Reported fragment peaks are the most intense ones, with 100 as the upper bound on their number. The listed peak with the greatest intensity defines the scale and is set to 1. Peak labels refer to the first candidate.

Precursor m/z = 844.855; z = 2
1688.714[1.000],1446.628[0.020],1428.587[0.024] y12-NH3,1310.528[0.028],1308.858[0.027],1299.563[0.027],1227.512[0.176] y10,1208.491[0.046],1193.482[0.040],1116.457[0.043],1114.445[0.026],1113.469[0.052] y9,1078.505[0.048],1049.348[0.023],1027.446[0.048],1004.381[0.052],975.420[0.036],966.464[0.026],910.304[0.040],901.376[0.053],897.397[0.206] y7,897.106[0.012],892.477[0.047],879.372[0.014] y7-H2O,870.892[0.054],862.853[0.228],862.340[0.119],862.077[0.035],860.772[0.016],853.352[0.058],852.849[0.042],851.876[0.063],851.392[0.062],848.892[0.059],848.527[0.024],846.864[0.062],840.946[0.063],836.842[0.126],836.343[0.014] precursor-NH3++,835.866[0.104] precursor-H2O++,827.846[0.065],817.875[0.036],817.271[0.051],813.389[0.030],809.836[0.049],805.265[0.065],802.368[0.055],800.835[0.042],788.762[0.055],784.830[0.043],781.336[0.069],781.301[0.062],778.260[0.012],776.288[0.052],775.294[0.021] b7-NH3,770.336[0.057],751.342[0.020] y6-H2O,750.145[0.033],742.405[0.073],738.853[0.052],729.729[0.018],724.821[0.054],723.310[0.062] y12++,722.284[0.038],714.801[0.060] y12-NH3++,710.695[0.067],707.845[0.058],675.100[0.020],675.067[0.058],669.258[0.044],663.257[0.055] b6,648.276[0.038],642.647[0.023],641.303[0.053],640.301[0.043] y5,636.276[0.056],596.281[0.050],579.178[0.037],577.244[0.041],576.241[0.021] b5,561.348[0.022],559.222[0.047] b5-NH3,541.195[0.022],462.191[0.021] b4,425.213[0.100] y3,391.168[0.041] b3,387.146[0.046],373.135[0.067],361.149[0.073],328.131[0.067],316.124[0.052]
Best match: ENFANSEQESQSYR, 99%
Elemental formula: C69H101N21O29
Matched intensity: 19%
Cleavages seen: 8 of 13

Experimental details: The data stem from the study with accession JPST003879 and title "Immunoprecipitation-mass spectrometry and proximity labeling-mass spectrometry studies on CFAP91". Species sampled: Mus musculus. The study asks which proteins interact with or lie close to the radial spoke 3 protein CFAP91 in mouse testis and sperm. Testis lysates from wild-type mice and from Cfap91 knockout mice rescued with a CFAP91-BioID2-3xFLAG transgene were immunoprecipitated with anti-FLAG. Sperm from the same genotypes were biotin-labelled and streptavidin pull-downs were analysed by LC-MS/MS. Digestion enzyme: trypsin.